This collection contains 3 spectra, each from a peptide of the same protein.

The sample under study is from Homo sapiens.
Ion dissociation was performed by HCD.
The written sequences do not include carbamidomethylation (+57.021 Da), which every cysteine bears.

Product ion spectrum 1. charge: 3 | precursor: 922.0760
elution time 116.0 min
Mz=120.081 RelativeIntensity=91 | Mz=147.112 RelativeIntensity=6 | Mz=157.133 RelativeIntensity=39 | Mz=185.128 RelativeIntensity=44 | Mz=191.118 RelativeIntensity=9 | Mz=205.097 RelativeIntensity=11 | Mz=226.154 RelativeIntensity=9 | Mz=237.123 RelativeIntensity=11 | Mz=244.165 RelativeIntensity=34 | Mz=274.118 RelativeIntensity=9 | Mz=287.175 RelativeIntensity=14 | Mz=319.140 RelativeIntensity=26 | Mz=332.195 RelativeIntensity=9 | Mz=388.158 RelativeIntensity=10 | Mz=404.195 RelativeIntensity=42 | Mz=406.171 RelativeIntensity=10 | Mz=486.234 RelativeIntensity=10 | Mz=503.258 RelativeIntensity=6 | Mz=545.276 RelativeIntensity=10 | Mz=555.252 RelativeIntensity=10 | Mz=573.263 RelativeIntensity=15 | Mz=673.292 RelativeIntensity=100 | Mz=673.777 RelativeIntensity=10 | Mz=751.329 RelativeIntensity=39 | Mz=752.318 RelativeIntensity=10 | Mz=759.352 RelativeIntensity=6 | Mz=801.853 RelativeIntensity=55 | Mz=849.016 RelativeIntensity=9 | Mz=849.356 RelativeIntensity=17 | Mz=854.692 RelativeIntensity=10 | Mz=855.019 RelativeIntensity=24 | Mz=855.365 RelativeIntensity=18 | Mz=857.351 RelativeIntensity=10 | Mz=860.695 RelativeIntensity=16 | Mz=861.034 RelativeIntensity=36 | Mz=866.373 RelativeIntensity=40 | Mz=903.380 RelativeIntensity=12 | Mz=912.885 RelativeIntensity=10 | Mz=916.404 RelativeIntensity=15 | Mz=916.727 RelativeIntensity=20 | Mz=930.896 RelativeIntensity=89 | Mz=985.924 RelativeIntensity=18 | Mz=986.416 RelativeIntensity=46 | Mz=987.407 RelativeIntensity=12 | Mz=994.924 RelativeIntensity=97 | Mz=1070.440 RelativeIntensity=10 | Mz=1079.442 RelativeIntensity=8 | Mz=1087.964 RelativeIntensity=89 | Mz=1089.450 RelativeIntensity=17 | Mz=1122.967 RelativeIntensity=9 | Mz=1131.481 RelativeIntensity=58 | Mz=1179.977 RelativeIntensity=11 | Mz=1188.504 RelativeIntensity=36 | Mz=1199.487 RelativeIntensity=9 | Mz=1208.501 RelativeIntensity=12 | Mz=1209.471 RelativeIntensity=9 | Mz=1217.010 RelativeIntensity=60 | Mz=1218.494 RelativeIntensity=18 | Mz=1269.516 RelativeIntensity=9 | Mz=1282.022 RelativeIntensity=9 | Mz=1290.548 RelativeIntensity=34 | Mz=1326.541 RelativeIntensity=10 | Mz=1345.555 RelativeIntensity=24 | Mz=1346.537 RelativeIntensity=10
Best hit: LAFGNSWQEETRPGCGATEPGDCPK (very strong, 99%)
Labelled peaks:
- imm F, 120.08
- y1, 147.11
- a2, 157.13
- b2, 185.13
- int(FG), 205.10
- y2-H2O, 226.15
- y2, 244.17
- int(SW), 274.12
- int(FGN), 319.14
- b3, 332.20
- int(NSW), 388.16
- y3, 404.20
- int(FGNS), 406.17
- b5-NH3, 486.23
- b5, 503.26
- b6-NH3, 573.26
- y6, 673.29
- y14++, 751.33
- y15++, 801.85
- y23+++, 860.70
- y23+++ isotope, 861.03
- y16++, 866.37
- y8, 903.38
- precursor-NH3+++, 916.40
- y17++, 930.90
- y18-H2O++, 985.92
- y18-NH3++, 986.42
- y18++, 994.92
- y19-NH3++, 1079.44
- y19++, 1087.96
- y20-NH3++, 1122.97
- y20++, 1131.48
- y21-NH3++, 1179.98
- y21++, 1188.50
- y22-NH3++, 1208.50
- y22++, 1217.01
- y23-NH3++, 1282.02
- y23++, 1290.55
- y13, 1345.56

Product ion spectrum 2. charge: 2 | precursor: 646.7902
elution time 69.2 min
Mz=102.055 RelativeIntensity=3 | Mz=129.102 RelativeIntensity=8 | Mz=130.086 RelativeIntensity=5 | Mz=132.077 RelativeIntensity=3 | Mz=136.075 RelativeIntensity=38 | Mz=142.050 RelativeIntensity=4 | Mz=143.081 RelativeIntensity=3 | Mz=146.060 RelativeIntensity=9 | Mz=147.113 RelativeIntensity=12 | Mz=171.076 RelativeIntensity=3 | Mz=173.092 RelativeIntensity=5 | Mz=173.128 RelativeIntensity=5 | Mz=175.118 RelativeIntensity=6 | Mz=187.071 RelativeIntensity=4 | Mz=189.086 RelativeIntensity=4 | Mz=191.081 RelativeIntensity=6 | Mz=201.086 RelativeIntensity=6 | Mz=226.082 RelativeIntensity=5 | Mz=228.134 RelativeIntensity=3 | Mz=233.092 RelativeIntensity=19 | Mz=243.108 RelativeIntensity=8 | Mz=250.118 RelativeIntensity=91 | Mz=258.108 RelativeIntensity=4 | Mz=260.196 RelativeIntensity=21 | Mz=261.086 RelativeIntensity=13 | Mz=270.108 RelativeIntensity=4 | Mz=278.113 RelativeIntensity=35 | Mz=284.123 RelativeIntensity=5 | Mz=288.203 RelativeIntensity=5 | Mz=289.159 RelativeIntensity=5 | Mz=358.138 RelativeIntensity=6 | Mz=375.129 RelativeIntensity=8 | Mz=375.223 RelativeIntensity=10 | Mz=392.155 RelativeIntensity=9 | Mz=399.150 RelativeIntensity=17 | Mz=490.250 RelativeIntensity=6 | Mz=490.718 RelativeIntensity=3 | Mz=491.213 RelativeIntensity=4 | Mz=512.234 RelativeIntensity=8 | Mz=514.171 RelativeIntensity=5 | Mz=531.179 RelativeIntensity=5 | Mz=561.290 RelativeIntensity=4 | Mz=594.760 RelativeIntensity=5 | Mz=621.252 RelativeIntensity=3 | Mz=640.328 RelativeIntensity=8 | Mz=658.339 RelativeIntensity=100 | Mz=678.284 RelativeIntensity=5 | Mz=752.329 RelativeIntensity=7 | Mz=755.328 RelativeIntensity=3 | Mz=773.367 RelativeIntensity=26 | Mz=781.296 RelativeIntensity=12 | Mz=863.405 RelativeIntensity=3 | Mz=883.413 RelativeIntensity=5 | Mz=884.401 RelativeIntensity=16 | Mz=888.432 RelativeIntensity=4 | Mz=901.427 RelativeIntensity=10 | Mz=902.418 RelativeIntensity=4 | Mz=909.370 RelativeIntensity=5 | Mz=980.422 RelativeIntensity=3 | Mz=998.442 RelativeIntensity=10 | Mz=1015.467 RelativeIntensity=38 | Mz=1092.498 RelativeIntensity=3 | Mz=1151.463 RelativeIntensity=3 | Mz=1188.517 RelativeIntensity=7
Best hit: NYNQDPADDLK (very strong, 99%)
Labelled peaks:
- y1-H2O, 129.10
- y1-NH3, 130.09
- imm Y, 136.08
- y1, 147.11
- int(AD), 187.07
- int(NQ), 243.11
- a2, 250.12
- y2, 260.20
- b2-NH3, 261.09
- b2, 278.11
- int(DPA), 284.12
- int(NQD), 358.14
- b3-NH3, 375.13
- y3, 375.22
- b3, 392.16
- int(DPAD), 399.15
- y4, 490.25
- int(PADDL), 512.23
- y5, 561.29
- y6-H2O, 640.33
- y6, 658.34
- y7, 773.37
- y8-H2O, 883.41
- y8-NH3, 884.40
- y8, 901.43
- y9-NH3, 998.44
- y9, 1015.47

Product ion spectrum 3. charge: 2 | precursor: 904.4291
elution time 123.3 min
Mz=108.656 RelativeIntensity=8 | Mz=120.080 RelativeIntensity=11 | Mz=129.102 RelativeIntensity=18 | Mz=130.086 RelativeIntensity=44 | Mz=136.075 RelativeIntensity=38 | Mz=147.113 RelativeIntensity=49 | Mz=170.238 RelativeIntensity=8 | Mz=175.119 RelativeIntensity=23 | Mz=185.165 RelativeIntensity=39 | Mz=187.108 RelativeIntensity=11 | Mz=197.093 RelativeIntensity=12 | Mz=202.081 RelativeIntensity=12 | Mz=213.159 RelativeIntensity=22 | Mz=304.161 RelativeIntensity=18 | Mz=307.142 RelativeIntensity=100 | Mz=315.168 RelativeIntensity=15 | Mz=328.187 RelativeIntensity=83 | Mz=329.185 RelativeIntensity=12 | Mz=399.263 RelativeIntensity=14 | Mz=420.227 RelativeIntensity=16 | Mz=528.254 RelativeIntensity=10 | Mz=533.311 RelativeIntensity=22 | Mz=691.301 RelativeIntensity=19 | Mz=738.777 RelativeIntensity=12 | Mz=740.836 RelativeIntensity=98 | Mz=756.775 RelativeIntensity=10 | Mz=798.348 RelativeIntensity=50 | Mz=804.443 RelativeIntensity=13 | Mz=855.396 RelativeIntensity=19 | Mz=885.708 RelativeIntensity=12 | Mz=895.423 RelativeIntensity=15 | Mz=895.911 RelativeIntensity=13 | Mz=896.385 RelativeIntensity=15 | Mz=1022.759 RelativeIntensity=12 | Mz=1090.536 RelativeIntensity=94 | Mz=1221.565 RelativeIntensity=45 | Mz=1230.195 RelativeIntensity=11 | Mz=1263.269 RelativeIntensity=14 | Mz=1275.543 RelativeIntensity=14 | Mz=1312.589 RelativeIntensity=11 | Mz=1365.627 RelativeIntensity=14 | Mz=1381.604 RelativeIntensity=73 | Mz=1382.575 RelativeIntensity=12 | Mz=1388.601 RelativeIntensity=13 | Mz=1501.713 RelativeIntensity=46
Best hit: VLDVCMGGGDRDILCK (very strong, 99%)
Labelled peaks:
- y1-H2O, 129.10
- y1-NH3, 130.09
- y1, 147.11
- a2, 185.17
- b2, 213.16
- y2, 307.14
- b3, 328.19
- y3, 420.23
- y4, 533.31
- y12++, 691.30
- y13++, 740.84
- y14++, 798.35
- y6, 804.44
- precursor-H2O++, 895.42
- precursor-NH3++, 895.91
- y10, 1090.54
- y11, 1221.57
- b12, 1275.54
- y12, 1381.60
- b14, 1501.71

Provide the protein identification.
IgGFc-binding protein (FCGBP, Q9Y6R7).